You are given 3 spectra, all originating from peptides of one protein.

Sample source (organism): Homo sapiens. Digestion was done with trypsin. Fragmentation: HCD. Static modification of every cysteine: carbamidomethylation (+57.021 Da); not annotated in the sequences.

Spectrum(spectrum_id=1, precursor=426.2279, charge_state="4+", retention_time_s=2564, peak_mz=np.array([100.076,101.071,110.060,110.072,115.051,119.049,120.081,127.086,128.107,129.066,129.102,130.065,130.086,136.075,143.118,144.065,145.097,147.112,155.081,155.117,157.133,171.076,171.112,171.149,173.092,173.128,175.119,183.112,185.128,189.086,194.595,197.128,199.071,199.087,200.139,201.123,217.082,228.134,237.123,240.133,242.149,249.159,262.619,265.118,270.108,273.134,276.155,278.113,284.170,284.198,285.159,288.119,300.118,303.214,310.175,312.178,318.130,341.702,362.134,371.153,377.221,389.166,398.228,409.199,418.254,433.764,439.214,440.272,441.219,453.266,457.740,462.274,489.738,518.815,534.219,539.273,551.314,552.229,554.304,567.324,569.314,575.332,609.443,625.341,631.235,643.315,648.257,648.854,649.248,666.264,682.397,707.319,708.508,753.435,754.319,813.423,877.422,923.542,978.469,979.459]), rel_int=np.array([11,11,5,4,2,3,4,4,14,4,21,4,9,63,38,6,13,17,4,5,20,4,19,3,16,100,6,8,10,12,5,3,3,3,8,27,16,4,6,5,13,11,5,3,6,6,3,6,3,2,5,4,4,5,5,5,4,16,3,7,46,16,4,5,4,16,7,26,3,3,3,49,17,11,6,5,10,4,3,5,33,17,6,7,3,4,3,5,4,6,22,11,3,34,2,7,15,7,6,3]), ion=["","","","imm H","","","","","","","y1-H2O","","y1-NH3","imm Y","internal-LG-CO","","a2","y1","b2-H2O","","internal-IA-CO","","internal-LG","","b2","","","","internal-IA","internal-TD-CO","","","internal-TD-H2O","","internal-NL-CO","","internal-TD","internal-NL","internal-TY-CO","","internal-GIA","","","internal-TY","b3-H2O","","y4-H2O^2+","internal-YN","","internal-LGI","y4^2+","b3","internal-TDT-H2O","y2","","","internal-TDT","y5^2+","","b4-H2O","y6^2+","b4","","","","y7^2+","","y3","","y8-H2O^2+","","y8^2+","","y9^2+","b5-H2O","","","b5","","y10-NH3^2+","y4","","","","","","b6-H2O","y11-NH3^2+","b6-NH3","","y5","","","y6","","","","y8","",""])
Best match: ATDTYNLGIALEHRK, probability 99%

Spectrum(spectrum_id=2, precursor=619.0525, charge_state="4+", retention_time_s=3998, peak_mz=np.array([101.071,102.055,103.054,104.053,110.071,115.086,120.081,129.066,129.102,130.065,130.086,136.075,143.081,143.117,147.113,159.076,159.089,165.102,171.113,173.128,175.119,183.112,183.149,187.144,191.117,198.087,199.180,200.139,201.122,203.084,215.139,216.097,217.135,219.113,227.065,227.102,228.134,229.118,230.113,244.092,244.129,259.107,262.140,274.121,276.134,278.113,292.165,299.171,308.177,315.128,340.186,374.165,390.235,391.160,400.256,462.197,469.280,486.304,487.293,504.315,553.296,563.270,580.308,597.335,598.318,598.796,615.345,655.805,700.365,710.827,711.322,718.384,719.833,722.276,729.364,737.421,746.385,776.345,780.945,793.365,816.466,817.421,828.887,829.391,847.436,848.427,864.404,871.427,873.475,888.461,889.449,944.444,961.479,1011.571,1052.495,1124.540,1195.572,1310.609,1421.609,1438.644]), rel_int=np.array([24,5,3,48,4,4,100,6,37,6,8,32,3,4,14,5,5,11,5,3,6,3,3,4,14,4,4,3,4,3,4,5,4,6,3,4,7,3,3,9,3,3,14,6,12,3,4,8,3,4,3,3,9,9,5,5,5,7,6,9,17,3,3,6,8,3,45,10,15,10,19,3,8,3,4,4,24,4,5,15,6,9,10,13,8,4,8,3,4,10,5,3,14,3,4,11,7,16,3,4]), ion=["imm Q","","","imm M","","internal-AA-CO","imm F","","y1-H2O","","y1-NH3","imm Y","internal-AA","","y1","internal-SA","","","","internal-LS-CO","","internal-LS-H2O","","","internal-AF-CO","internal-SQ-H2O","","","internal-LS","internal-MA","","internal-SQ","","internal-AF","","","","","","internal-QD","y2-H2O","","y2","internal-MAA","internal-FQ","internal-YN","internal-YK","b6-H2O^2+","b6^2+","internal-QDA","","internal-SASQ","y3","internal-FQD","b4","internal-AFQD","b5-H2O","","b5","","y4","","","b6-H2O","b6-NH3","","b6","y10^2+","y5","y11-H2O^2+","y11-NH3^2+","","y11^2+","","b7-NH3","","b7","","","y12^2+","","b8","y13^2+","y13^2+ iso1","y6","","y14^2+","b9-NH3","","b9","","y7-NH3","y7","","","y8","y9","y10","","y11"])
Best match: KLSASQMAAFQDAYNFFYKDK, probability 99%

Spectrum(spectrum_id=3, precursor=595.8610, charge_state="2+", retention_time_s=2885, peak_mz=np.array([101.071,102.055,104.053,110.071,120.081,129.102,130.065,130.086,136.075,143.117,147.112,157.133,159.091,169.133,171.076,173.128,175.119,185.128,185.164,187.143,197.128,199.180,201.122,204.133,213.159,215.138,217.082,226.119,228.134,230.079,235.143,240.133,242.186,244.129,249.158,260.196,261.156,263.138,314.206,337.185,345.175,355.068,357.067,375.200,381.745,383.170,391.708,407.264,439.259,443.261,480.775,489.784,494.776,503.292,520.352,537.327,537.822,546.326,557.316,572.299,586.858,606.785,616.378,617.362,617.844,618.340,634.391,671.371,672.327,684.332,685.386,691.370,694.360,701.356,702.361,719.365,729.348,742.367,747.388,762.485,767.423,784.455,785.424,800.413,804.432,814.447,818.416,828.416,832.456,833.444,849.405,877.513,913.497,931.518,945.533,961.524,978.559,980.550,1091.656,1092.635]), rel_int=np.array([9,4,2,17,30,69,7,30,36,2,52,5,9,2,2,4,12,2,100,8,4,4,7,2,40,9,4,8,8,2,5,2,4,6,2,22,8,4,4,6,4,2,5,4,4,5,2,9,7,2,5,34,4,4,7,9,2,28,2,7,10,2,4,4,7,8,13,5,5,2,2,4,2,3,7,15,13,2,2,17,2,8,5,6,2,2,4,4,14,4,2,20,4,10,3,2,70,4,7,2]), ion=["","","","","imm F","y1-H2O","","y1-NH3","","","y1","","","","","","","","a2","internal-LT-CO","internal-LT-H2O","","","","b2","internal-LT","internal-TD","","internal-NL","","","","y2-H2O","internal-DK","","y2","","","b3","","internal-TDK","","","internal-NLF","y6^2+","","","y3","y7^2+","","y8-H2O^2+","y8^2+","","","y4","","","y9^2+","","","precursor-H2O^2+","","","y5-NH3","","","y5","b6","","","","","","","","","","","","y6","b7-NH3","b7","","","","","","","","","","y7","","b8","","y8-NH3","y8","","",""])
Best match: VLTDKNLFLK, probability 99%

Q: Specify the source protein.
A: EF-hand calcium-binding domain-containing protein 3 (EFCAB3, Q8N7B9).

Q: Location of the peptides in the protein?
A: KLSASQMAAFQDAYNFFYKDK (43-63), VLTDKNLFLK (111-120), ATDTYNLGIALEHRK (334-348).

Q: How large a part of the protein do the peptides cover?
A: Together they cover 46 out of 438 residues (11%).